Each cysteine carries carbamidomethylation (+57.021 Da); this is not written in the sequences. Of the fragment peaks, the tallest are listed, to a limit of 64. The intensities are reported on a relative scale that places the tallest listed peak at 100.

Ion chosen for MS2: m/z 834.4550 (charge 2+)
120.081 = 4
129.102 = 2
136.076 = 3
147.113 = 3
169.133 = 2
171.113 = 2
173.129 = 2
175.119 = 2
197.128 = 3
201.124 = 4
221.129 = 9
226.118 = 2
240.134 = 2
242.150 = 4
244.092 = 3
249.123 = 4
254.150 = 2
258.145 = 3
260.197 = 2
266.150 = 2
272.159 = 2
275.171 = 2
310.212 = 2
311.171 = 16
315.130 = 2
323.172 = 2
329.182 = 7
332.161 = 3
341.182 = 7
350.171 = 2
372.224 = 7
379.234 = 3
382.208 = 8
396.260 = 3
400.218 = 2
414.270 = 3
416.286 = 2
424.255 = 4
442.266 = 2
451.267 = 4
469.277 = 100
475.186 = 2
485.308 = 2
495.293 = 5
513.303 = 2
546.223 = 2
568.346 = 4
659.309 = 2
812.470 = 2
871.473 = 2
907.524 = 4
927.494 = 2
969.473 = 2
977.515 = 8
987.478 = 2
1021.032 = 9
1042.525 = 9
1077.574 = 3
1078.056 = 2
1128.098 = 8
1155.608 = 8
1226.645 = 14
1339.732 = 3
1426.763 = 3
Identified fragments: 469.277 y4, 311.171 b4-H2O, 1226.645 y11, 1042.525 y9, 1155.608 y10, 372.224 y3, 329.182 b4, 495.293 b6-H2O, 201.124 internal-IS, 424.255 b5-H2O, 242.150 b3, 568.346 y5, 451.267 y4-H2O, 414.270 a5, 258.145 y2-NH3, 197.128 internal-VP, 1426.763 y13, 1339.732 y12, 147.113 y1, 173.129 internal-IS-CO, 129.102 y1-H2O, 485.308 a6, 513.303 b6, 272.159 internal-SIA, 987.478 b10, 323.172 internal-PPQ, 226.118 internal-PQ, 927.494 y8, 812.470 y7, 254.150 internal-SIA-H2O, 442.266 b5, 275.171 y2, 969.473 b10-H2O, 169.133 internal-VP-CO, 310.212 internal-LVP, 475.186 internal-IDDM, 171.113 internal-GI
Interpretation: AGISIAIDDMLVPPQK (99%)
Modified residues: none
Molecular formula: C74H126N18O23S
Calculated mass: 1666.8964 Da
Bond coverage: 13 of 15
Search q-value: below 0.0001
Protein's organism: Cupriavidus necator
Measured neutral mass: 1666.895 Da
Stretches of unproven order: A1-I3

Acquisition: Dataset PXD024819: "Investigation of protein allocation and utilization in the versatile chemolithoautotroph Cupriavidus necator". Taxon: Cupriavidus necator H16. Experimental condition: strain: H16 (DSM 428); genome: GCA_000009285.2; material: whole cells; setting: chemostat steady state; medium: minimal medium, ammonium limitation (fructose carbon source); dilution rate: 0.20 per hour. Proteolysis: trypsin. These are HCD spectra acquired on Q Exactive HF.